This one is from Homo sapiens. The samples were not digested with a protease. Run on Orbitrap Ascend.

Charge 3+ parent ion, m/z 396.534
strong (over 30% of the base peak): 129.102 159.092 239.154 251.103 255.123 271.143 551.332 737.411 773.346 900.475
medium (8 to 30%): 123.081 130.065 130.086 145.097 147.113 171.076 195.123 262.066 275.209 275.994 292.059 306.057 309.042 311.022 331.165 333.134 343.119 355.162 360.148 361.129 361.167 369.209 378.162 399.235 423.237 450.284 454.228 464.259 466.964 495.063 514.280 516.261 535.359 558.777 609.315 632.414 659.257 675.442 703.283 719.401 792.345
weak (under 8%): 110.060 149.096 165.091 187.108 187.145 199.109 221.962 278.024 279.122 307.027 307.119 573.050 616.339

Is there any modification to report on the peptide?
None.

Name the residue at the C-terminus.
Residue: lysine (K).

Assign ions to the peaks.
147.113 = y1, 450.284 = y3, 551.332 = y4, 737.411 = y5, 369.209 = y5^2+, 900.475 = y6, 558.777 = y8^2+, 129.102 = y1-H2O, 130.086 = y1-NH3, 719.401 = y5-H2O, 145.097 = a2, 159.092 = imm(W)

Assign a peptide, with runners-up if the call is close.
ATDYWTFRK (confidence 99%)

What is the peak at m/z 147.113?
It is y1 at m/z 147.113: the last residue (K), charge 1+.

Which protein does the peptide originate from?
Transformation/transcription domain-associated protein (TRRAP, Q9Y4A5), residues 3662 to 3670.

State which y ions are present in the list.
y1, y3, y4, y5, y6 and y8.